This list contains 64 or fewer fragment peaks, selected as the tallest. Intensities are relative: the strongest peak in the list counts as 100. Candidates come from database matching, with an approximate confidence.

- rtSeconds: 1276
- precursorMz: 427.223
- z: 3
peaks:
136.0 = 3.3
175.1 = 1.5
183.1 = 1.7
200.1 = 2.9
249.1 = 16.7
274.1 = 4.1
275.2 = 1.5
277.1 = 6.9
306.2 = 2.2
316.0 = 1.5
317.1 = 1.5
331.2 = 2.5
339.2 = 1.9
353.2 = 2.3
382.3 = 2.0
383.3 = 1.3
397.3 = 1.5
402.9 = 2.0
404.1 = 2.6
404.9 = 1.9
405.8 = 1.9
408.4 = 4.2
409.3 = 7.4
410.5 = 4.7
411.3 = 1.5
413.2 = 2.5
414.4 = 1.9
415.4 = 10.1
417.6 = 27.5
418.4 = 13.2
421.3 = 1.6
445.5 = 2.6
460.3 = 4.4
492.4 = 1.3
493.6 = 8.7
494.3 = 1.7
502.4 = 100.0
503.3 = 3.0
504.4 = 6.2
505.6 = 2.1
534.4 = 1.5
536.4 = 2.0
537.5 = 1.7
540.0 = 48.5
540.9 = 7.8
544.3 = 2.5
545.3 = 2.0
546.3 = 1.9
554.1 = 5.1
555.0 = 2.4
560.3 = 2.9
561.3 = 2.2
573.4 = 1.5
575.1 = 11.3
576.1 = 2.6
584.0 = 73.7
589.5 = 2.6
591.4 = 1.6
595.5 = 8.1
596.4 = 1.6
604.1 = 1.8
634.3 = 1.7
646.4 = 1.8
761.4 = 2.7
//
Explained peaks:
331.2  y3 +ALK
460.3  y4 +E
761.4  y7 +DAD
445.5  y8(2+) +K
502.4  y9(2+) +N
584.0  y10(2+) +Y
277.1  b2 +LY
353.2  b6(2+)
493.6  y9-18(2+)
249.1  a2
575.1  y10-18(2+) or y5
136.0  immonium Y
Putative IDs:
1. LYNKDADEALK, probability 99%
PTMs: none; Formula: C56H90N14O20; Monoisotopic mass: 1278.6456 Da; Explained intensity: 51%; Bonds covered: 7 of 10; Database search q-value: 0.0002; Observed mass: 1278.647 Da; Stretches of unproven order: D5-A6, A9-K11

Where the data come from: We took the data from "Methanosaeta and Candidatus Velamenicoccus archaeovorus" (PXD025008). Experimental condition: run type: fraction series; organism: Methanosaeta and Candidatus Velamenicoccus archaeovorus (enrichment culture); material: cells; medium: methanogenic medium with limonene as carbon source; extract: 10 000 S pellet (10kS cells); fraction: gel slice 04. The protease here was trypsin. Measured on LTQ Orbitrap Velos (CID). Fragments were measured at unit resolution, so match them within 0.5 m/z.